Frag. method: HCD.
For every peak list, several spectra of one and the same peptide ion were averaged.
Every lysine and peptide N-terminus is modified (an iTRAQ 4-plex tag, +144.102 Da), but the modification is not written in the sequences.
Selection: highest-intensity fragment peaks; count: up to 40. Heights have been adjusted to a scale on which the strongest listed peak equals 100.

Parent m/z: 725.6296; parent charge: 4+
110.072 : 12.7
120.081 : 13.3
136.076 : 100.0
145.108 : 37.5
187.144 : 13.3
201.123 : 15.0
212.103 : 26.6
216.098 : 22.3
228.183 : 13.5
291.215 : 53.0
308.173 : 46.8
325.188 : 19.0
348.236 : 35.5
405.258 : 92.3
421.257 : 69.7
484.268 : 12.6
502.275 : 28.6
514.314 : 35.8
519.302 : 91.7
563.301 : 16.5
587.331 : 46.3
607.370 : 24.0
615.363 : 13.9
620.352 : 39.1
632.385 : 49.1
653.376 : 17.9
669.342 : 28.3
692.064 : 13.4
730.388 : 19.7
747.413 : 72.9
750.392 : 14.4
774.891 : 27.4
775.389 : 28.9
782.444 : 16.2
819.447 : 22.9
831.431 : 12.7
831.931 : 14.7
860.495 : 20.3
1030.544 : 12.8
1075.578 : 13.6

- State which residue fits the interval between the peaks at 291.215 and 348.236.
  The residue matching the gap of 57.021 is glycine (G), residue mass 57.021.

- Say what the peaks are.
  y1 = 291.215 | y2 = 348.236 | y3 = 405.258 | y4 = 519.302 | y5 = 632.385 | y6 = 747.413 | y7 = 860.495 | y9 = 1075.578 | b1 = 308.173 | b2 = 421.257 | b7²⁺ = 563.301 | b9²⁺ = 669.342 | b11²⁺ = 774.891 | b12²⁺ = 831.431 | y4-NH3 = 502.275 | y5-NH3 = 615.363 | y6-NH3 = 730.388 | b4-H3PO4 = 587.331 | b7-H3PO4²⁺ = 514.314 | b9-H3PO4²⁺ = 620.352 | b12-H3PO4²⁺ = 782.444 | PN internal = 212.103 | NT internal = 216.098 | PNL internal = 325.188 | PAKPD internal = 653.376 | immonium Y = 136.076 | whole tag = 145.108 | b11²⁺+i = 775.389 | b12²⁺+i = 831.931

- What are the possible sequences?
  - YLPS(+79.97)PAKPDPNLYNTLDLNGGK - confident

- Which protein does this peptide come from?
  Band 3 anion transport protein (Slc4a1, P04919), residues 360 to 381.